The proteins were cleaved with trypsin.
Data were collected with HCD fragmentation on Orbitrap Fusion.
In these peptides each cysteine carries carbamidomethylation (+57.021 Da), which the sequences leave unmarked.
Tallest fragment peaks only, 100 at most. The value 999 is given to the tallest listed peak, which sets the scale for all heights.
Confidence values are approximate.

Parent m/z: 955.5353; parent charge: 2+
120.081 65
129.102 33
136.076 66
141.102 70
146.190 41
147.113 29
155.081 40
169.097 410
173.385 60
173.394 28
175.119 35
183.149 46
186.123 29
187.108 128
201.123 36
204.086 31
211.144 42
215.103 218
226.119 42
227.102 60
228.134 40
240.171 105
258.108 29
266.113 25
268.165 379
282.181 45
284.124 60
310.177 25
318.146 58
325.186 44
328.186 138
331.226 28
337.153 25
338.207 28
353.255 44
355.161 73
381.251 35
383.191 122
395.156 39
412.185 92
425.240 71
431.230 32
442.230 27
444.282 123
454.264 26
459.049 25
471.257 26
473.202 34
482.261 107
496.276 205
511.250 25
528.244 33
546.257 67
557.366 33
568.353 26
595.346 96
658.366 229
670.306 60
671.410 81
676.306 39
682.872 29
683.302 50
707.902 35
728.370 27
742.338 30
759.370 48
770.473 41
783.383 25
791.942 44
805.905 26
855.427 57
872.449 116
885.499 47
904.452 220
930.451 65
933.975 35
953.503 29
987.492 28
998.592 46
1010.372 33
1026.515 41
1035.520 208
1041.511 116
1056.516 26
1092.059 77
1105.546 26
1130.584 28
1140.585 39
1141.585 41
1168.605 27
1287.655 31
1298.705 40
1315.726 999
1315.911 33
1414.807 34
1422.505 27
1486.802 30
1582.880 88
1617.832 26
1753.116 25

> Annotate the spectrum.
y1-H2O 129.102; imm. Y 136.076; y1 147.113; a2 187.108; b2 215.103; int(PAV) 268.165; int(LPA) 282.181; b3-H2O 310.177; int(PGY) 318.146; int(NLP) 325.186; b3 328.186; int(VLPA) 381.251; b4 425.240; int(PGYL) 431.230; int(LDVN) 442.230; y4 444.282; b5 496.276; int(PGYLD) 546.257; y5 557.366; b6 595.346; y12++ 658.366; y6 671.410; y13++ 707.902; y7 770.473; y15++ 791.942; y8 885.499; y9 998.592; b11 1140.585; b11 iso1 1141.585; y12-NH3 1298.705; y12 1315.726; y13 1414.807; y15 1582.880

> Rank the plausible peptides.
DVLPAVPGYLDVNLPSLK (very strong, 99%)

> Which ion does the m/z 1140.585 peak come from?
The ion at m/z 1140.585 is b11, corresponding to the first 11 residues (DVLPAVPGYLD), charge 1+.

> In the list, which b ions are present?
b2, b3, b4, b5, b6 and b11.

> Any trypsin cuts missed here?
No missed cleavages.